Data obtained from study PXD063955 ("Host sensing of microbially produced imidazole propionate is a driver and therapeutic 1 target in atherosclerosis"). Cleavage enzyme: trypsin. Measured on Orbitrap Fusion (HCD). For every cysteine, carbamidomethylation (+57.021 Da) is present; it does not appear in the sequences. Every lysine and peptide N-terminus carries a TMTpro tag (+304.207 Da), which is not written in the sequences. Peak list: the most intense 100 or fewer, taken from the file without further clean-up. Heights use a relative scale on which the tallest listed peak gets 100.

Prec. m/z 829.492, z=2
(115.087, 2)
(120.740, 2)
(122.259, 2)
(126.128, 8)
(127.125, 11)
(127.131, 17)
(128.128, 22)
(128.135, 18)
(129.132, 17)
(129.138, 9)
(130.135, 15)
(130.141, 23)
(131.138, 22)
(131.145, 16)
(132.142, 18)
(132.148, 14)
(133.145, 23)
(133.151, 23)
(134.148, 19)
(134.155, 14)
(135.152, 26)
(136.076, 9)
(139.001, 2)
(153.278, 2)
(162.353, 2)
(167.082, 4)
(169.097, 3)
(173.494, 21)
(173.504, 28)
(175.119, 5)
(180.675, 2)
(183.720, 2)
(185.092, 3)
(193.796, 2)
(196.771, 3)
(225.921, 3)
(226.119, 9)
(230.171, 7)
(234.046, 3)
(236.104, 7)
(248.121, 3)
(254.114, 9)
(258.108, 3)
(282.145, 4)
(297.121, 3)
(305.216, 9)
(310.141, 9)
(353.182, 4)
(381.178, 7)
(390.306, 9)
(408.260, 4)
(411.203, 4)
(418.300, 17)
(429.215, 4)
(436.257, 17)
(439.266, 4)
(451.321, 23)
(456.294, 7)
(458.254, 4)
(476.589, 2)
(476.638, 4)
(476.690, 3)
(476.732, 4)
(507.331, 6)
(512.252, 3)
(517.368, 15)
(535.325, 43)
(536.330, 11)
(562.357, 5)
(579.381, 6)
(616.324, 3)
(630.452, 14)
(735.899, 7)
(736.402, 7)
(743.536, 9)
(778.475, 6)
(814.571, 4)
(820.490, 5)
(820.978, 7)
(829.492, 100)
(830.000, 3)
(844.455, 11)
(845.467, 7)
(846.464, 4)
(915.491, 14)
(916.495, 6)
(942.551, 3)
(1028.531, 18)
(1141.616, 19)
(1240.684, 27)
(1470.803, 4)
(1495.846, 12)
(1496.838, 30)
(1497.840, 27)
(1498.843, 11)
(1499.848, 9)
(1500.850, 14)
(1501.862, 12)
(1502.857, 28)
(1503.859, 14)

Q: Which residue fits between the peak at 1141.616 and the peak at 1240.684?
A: Taking the difference yields 99.068, in agreement with valine (V), residue mass 99.068.

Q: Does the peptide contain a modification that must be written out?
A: No reportable modification.

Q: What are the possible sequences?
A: LVILANNCPALR
Probability: 99%

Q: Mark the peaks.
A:
* 126.128 = reporter ion
* 127.125 = reporter ion
* 127.131 = reporter ion
* 128.128 = reporter ion
* 128.135 = reporter ion
* 129.132 = reporter ion
* 129.138 = reporter ion
* 130.135 = reporter ion
* 130.141 = reporter ion
* 131.138 = reporter ion
* 131.145 = reporter ion
* 132.142 = reporter ion
* 132.148 = reporter ion
* 133.145 = reporter ion
* 133.151 = reporter ion
* 134.148 = reporter ion
* 134.155 = reporter ion
* 135.152 = reporter ion
* 175.119 = y1
* 305.216 = cleaved tag
* 390.306 = a1
* 418.300 = b1
* 439.266 = y4-NH3
* 456.294 = y4
* 517.368 = b2
* 616.324 = y5
* 630.452 = b3
* 743.536 = b4
* 814.571 = b5
* 820.490 = precursor-H2O++
* 820.978 = precursor-NH3++
* 829.492 = precursor++
* 830.000 = precursor++ isotope
* 1028.531 = y9
* 1141.616 = y10
* 1240.684 = y11

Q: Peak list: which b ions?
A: b1, b2, b3, b4 and b5.